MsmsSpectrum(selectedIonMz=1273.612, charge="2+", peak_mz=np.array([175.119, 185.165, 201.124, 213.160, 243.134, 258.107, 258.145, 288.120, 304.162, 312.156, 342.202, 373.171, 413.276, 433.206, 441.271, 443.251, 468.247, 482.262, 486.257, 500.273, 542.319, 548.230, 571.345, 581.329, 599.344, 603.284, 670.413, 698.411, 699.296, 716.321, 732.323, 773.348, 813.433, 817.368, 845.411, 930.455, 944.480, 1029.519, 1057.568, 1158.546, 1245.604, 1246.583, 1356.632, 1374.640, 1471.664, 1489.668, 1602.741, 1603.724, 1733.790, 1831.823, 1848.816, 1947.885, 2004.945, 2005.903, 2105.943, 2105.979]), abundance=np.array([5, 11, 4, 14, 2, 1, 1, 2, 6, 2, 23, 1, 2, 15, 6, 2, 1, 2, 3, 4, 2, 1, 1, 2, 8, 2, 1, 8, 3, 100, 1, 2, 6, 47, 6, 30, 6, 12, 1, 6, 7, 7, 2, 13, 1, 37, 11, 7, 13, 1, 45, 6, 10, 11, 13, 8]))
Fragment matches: {"175.119": "y1", "304.162": "y2", "433.206": "y3", "548.230": "y4", "716.321": "y6", "817.368": "y7", "930.455": "y8", "1029.519": "y9", "1245.604": "y11", "1374.640": "y12", "1489.668": "y13", "1602.741": "y14", "1733.790": "y15", "1848.816": "y16", "1947.885": "y17", "2105.943": "y19", "213.160": "b2", "342.202": "b3", "441.271": "b4", "542.319": "b5", "599.344": "b6", "698.411": "b7", "813.433": "b8", "944.480": "b9", "1057.568": "b10", "699.296": "y6-NH3", "1356.632": "y12-H2O", "1471.664": "y13-H2O", "581.329": "b6-H2O", "185.165": "a2", "413.276": "a4", "571.345": "a6", "670.413": "a7", "201.124": "internal-VT", "243.134": "internal-LE", "258.145": "internal-VTG", "373.171": "internal-TGVD", "443.251": "internal-LEVT"}
Sequences that fit:
* VLEVTGVDMIDESEVLTPADEER (very strong)
Mods: none
Backbone bonds with an ion: 19 of 22
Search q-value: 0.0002
Taxon: Nitrososphaera viennensis

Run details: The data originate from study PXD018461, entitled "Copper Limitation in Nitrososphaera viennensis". Source species: Nitrososphaera viennensis EN76. Experimental condition: strain: EN76; material: cells; treatment: copper limitation (TETA chelator); time: 13 days; extract: TRIzol protein extract. Digestion protease: trypsin. Note that the instrument was Q Exactive Plus. The software merged each recognised isotope cluster into one peak at charge 1.